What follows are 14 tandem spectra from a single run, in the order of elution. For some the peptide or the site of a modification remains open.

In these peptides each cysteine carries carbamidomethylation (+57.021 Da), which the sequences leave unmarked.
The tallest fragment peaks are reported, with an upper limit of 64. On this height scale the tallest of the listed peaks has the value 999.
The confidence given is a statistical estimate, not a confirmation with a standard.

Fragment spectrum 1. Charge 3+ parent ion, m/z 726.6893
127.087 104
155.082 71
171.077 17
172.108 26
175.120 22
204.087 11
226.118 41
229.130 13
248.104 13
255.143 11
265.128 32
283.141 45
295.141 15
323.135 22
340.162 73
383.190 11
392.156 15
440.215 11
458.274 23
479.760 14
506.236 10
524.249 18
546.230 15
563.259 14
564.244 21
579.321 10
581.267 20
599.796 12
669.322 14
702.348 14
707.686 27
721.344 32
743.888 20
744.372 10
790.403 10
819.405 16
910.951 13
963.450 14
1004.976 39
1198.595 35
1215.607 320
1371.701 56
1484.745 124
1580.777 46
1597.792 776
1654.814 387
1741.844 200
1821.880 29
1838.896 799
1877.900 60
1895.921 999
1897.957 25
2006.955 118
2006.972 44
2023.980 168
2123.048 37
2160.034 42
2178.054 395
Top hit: GPQGPSGP[Oxidation]P[Oxidation]GVP[Oxidation]GSP[Oxidation]GSSRP[Oxidation]GLR [75%] / something unlisted [25%]
Peak identities:
ion	m/z
a2	127.087
b2	155.082
internal GP[Oxidation]	171.077
y1	175.120
internal PQ	226.118
a3	255.143
b3-18	265.128
b3	283.141
b4-17	323.135
b4	340.162
internal P[Oxidation]P[Oxidation]GV	383.190
internal P[Oxidation]GVP[Oxidation]G	440.215
y4	458.274
y9^2	479.760
b6-18	506.236
b6	524.249
b7-18	563.259
b7-17	564.244
b7	581.267
y12-17^2	599.796
y22^3	707.686
y16-18^2	790.403
y17-17^2	819.405
y19-18^2	910.951
b11	963.450
y12	1215.607
y14	1371.701
y15	1484.745
y16-17	1580.777
y16	1597.792
y17	1654.814
y18	1741.844
y19-17	1821.880
y19	1838.896
y20-18	1877.900
y20	1895.921
y21-17	2006.955
y21	2023.980
precursor	2178.054

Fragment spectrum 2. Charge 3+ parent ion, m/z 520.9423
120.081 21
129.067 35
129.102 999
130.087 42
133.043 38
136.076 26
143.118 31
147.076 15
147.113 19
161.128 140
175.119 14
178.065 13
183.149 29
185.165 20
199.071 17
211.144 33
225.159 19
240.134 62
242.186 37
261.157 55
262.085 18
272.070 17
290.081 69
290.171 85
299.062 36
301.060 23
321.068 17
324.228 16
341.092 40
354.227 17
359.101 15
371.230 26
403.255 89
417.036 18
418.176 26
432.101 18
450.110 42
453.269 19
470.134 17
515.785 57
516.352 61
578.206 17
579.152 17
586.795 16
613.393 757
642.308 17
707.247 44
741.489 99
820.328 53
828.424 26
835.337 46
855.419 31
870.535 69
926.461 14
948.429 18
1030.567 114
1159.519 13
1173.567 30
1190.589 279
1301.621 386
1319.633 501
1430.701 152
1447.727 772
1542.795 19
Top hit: LKECCEKPLLE[Methyl]K [85%] / something unlisted [15%]
Modified residues: methylation on E11; Chemical formula: C67H117N17O21S2; Explained intensity: 85%; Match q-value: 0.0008; Residues the ladder does not order: P8-L9
Peak identities:
ion	m/z
y1-18	129.102
y1-17	130.087
C(cam) immonium	133.043
y1	147.113
internal PL-28	183.149
internal PL	211.144
b2-17	225.159
b2	242.186
internal EC-28	262.085
internal EC-18	272.070
internal EC	290.081
y2	290.171
internal CC	321.068
internal PLL	324.228
b3	371.230
y3	403.255
internal KEC	418.176
internal ECC-18	432.101
internal ECC	450.110
y8^2	515.785
internal KECC	578.206
internal ECCE	579.152
y9-18^2	586.795
y5	613.393
y6	741.489
b6	820.328
y7	870.535
b7	948.429
y8	1030.567
y9-17	1173.567
y9	1190.589
y10-18	1301.621
y10	1319.633
y11-17	1430.701
y11	1447.727

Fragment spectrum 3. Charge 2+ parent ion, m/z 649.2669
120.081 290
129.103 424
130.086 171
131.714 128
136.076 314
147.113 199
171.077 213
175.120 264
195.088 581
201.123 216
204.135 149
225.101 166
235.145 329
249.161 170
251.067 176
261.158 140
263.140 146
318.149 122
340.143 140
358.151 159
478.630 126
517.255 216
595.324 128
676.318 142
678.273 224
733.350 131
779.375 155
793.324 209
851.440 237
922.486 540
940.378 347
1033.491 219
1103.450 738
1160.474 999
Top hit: HGYFGANCDT[Formyl]K [85%] / something unlisted [15%]
Modified residues: formylation on T10; Chemical formula: C55H76N16O19S; Explained intensity: 51%; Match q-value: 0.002; Residues the ladder does not order: G5-T10
Peak identities:
ion	m/z
F immonium	120.081
y1-18	129.103
y1-17	130.086
Y immonium	136.076
y1	147.113
b2	195.088
b3-18	340.143
b3	358.151
y7	793.324
y8	940.378
y9	1103.450
y10	1160.474

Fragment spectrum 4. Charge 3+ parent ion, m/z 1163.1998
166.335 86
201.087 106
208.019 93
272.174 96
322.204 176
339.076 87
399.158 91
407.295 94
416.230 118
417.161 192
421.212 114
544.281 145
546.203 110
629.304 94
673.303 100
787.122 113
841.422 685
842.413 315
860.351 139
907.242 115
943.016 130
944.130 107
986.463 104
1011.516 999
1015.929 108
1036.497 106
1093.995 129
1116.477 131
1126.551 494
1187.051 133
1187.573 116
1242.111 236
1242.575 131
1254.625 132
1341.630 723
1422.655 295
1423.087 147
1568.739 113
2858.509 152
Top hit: VSEEAESQQQWDTSKGEQVSQN[Deamidated]GLPAEQGSPR [90%]
Modified residues: deamidation on N22; Chemical formula: C143H223N43O59; Explained intensity: 57%; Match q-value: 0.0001; Residues the ladder does not order: V1-Q8, W11-E17, Q18-V19, G23-L24, P25-E27, G29-S30, P31-R32
Peak identities:
ion	m/z
internal EA	201.087
y2	272.174
y4	416.230
internal SEEA	417.161
y8^2	421.212
y5	544.281
y8	841.422
b8	860.351
y10	1011.516
b18-17^2	1015.929
b10	1116.477
y11	1126.551
y12	1254.625
y13	1341.630
y15	1568.739

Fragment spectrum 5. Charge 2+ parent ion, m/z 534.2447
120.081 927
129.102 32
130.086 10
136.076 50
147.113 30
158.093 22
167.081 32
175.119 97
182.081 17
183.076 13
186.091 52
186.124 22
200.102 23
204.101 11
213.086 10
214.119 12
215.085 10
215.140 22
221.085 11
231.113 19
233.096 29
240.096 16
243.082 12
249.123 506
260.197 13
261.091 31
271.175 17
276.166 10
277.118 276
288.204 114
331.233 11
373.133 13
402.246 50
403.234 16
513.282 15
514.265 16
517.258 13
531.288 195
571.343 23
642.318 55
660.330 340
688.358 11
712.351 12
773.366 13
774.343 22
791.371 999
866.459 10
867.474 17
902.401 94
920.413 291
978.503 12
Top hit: FEMEQ[Deamidated]NLR [80%] / FEMEQN[Deamidated]LR [20%]
The peaks do not settle the modification site.
Peak identities (best match):
ion	m/z
F immonium	120.081
y1-17	158.093
y1	175.119
internal EM-28	233.096
internal EM-18	243.082
a2	249.123
internal EM	261.091
y2-17	271.175
b2	277.118
y2	288.204
internal EQ[Deamidated]N	373.133
y3	402.246
y4-17	514.265
y4	531.288
y5-18	642.318
y5	660.330
y6-18	773.366
y6-17	774.343
y6	791.371
y7-18	902.401
y7	920.413

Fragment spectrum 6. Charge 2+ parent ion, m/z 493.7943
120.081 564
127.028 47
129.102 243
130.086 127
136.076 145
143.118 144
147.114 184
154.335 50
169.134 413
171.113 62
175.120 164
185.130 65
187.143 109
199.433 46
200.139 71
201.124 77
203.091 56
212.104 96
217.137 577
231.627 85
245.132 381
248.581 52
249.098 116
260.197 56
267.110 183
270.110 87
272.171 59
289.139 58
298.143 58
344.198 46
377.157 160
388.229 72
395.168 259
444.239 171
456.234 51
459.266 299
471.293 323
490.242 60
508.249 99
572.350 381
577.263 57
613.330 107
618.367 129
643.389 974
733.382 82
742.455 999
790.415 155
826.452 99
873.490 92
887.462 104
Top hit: LMVALAK[Formyl]GR [90%]
Modified residues: formylation on K7; Chemical formula: C43H79N13O11S; Explained intensity: 47%; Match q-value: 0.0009; Residues the ladder does not order: K7-G8
Peak identities:
ion	m/z
internal VA-28	143.118
internal VA	171.113
y1	175.120
internal AL	185.130
a2	217.137
b2	245.132
b3	344.198
y3	388.229
y4	459.266
y5	572.350
y6	643.389
y7	742.455
y8	873.490

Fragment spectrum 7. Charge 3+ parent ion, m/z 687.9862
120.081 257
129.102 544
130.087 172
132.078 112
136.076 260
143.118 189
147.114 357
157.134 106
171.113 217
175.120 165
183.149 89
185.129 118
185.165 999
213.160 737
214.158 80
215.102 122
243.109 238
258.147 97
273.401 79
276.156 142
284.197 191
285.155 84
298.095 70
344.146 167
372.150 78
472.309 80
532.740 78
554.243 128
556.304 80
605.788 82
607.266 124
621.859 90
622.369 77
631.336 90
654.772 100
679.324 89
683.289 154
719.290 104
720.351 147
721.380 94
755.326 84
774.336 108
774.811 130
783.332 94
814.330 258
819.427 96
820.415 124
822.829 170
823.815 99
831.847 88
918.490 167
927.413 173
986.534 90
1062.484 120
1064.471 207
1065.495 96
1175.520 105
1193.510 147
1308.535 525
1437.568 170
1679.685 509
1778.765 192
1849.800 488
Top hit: VLAVNQEN[Deamidated]EHLMEDYEK [98%]
Modified residues: deamidation on N8; Chemical formula: C88H136N22O33S; Explained intensity: 72%; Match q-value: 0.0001; Residues the ladder does not order: V1-L2, D14-Y15
Peak identities:
ion	m/z
y1-18	129.102
y1-17	130.087
Y immonium	136.076
internal AV-28	143.118
y1	147.114
internal LA-28	157.134
internal AV	171.113
internal LA	185.129
a2	185.165
b2	213.160
internal NQ	243.109
y2-18	258.147
y2	276.156
b3	284.197
internal AVN	285.155
internal NQE	372.150
y8^2	532.740
y4	554.243
y10^2	654.772
y5	683.289
y11^2	719.290
y12-17^2	774.811
y12^2	783.332
y6	814.330
y13-17^2	831.847
y7	927.413
y8	1064.471
y9-18	1175.520
y9	1193.510
y10	1308.535
y11	1437.568
y13	1679.685
y14	1778.765
y15	1849.800

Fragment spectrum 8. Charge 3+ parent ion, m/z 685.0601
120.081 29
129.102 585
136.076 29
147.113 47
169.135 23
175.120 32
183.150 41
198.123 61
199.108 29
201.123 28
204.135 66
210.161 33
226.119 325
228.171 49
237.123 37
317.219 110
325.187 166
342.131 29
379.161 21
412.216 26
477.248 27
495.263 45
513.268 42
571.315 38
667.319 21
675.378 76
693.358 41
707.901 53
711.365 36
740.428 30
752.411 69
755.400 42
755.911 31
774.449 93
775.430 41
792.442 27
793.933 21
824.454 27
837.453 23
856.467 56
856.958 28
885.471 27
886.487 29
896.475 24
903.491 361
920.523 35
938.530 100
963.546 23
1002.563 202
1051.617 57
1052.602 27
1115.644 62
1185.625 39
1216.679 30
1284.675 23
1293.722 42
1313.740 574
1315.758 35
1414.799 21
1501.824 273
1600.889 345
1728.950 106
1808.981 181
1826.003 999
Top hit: KVPQVSTPTLVEVSRS[Formyl]LGK [60%] / KVPQVSTPTLVEVS[Formyl]RSLGK [25%]
The peaks do not settle the modification site.
Peak identities (best match):
ion	m/z
y1-18	129.102
y1	147.113
internal PQ-28	198.123
internal TP	199.108
y2	204.135
b2-18	210.161
internal PQ	226.119
b2	228.171
y3	317.219
internal VPQ	325.187
internal PQVS	412.216
internal PQVST	513.268
y5-17	571.315
y6	675.378
y13^2	707.901
b7	740.428
y7	774.449
y15-17^2	792.442
y16-17^2	856.467
y8	903.491
b9-18	920.523
b9	938.530
y9	1002.563
b10	1051.617
y10	1115.644
y12	1313.740
y13	1414.799
y14	1501.824
y15	1600.889
y16	1728.950
y17-17	1808.981
y17	1826.003

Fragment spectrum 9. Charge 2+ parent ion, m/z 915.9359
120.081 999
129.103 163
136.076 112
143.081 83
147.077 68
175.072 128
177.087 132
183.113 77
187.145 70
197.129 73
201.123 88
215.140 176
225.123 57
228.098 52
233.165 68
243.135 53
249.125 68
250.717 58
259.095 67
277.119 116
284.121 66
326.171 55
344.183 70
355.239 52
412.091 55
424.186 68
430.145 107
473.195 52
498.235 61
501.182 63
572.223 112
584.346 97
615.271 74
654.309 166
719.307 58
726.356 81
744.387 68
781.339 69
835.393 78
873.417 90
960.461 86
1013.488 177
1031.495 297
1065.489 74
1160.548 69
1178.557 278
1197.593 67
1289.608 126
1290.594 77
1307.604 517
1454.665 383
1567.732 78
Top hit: ELTEEK[Methyl]ESAFEFLSSA [50%] / ELTE[Methyl]EKESAFEFLSSA [15%] / ELTEE[Methyl]KESAFEFLSSA [15%] / something unlisted [20%]
The peaks do not settle the modification site.
Peak identities (best match):
ion	m/z
F immonium	120.081
internal SS-28	147.077
internal SS	175.072
y2	177.087
internal LS-18	183.113
internal LS	201.123
a2	215.140
b2-18	225.123
b2	243.135
internal FE-28	249.125
internal EE	259.095
internal FE	277.119
b3-18	326.171
b3	344.183
internal FEF	424.186
b11^2	654.309
b6-18	726.356
b6	744.387
b7	873.417
b8	960.461
b9-18	1013.488
b9	1031.495
b10-18	1160.548
b10	1178.557
b11-18	1289.608
b11-17	1290.594
b11	1307.604
b12	1454.665
b13	1567.732

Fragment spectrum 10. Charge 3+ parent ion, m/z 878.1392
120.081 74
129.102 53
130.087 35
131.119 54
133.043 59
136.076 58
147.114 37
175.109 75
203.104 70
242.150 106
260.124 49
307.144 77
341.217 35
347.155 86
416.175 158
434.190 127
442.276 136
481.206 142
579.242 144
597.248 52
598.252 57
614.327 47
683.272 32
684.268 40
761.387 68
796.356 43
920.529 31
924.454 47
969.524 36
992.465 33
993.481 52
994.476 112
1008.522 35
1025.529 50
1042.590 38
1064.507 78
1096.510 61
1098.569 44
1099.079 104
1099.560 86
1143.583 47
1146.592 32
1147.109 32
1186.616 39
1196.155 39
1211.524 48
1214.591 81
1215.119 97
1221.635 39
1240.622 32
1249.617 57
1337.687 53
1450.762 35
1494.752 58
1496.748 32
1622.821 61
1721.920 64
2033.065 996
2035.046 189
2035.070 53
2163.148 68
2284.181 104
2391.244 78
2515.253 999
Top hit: LQVELDNVTGLLSQSDSKSSK[Acetyl]LTK [25%] / LQVELDNVTGLLSQSDSK[Acetyl]SSKLTK [15%] / something unlisted [60%]
The peaks do not settle the modification site.
Peak identities (best match):
ion	m/z
y1-18	129.102
y1-17	130.087
y1	147.114
b2	242.150
b3	341.217
y8	920.529
y19^2	1025.529
y21^2	1146.592
y12	1337.687
y13	1450.762
y16	1721.920
y19-17	2033.065
y20	2163.148
y22	2391.244

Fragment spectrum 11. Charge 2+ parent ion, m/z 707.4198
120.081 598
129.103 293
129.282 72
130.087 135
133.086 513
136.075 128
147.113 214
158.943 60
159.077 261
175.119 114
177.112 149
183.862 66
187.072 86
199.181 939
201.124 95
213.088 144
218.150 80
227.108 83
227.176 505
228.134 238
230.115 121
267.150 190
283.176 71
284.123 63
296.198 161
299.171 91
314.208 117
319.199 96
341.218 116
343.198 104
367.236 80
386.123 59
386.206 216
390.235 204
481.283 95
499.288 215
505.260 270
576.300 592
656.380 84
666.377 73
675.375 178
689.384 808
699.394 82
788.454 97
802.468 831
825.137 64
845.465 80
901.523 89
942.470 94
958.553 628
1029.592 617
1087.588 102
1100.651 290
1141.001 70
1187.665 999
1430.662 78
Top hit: LLSAAK[Formyl]ILADATAK [90%]
Modified residues: formylation on K6; Chemical formula: C63H112N16O20; Explained intensity: 69%; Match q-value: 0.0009; Residues the ladder does not order: none
Peak identities:
ion	m/z
y1-18	129.103
y1-17	130.087
y1	147.113
internal SA	159.077
internal AD	187.072
a2	199.181
y2-17	201.124
y2	218.150
b2	227.176
internal AK[Formyl]	228.134
internal SAA	230.115
b3-18	296.198
internal AAK[Formyl]	299.171
b3	314.208
y3	319.199
internal AK[Formyl]I	341.218
internal LSAA	343.198
b4-18	367.236
internal SAAK[Formyl]	386.206
y4	390.235
y5	505.260
y6	576.300
y7	689.384
y8	802.468
y9	958.553
y10	1029.592
y12	1187.665

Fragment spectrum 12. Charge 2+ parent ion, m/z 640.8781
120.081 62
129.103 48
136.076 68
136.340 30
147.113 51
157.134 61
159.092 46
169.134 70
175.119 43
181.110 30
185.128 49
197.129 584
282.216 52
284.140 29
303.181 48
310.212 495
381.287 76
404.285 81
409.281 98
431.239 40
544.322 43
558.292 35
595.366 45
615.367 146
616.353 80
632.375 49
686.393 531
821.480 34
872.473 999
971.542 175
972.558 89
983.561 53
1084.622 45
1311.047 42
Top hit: [Delta:H(2)C(2)]-LGLVWAALQGAR [85%] / something unlisted [15%]
Modified residues: an acetaldehyde adduct on the N-terminus; Explained intensity: 82%; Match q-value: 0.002; Residues the ladder does not order: L1-G2, G10-A11
Peak identities:
ion	m/z
internal AL-28	157.134
W immonium	159.092
a2	169.134
y1	175.119
internal AL	185.128
b2	197.129
a3	282.216
y3	303.181
b3	310.212
a4	381.287
b4	409.281
y4	431.239
y5	544.322
b5	595.366
y6	615.367
y7	686.393
y8	872.473
y9	971.542
y10	1084.622

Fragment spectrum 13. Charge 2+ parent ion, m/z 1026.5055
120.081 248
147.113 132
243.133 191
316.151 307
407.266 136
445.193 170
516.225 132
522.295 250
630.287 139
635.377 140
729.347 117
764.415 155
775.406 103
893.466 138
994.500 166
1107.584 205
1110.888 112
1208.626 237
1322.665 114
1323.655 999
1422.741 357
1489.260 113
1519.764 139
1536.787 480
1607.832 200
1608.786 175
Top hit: SDLEANVDTLTQ[Deamidated]EIDFLK [99%]
Modified residues: deamidation on Q12; Chemical formula: C89H142N20O35; Explained intensity: 87%; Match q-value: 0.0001; Residues the ladder does not order: S1-L3, F16-L17
Peak identities:
ion	m/z
F immonium	120.081
y1	147.113
internal LE	243.133
b3	316.151
y3	407.266
b4	445.193
b5	516.225
y4	522.295
y5	635.377
b7	729.347
y6	764.415
y7	893.466
y8	994.500
y9	1107.584
y10	1208.626
y11	1323.655
y12	1422.741
y13-17	1519.764
y13	1536.787
y14	1607.832

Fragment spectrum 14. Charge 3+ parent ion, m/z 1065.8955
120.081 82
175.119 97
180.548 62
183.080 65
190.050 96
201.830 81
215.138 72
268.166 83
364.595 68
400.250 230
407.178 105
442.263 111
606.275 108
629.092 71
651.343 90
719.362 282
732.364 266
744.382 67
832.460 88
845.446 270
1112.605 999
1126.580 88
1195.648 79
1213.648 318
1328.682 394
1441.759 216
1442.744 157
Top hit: FVCAQLPNPVLESISVIDTPGILSGEK[Formyl]QR [40%] / something unlisted [60%]
Peak identities:
ion	m/z
F immonium	120.081
y1	175.119
internal PGI	268.166
b3	407.178
b5	606.275
b6	719.362
y6	732.364
y7	845.446
y10	1112.605
b10	1126.580
y11-18	1195.648
y11	1213.648
y12	1328.682
y13	1441.759

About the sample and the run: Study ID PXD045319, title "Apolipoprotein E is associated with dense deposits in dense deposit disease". Sampled organism(s): Homo sapiens. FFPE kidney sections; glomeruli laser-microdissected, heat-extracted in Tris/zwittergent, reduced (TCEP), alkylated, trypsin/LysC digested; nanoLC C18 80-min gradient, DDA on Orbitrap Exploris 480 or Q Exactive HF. Conditions of this sample: material: laser-microdissected glomeruli (FFPE kidney biopsy). Enzyme: trypsin.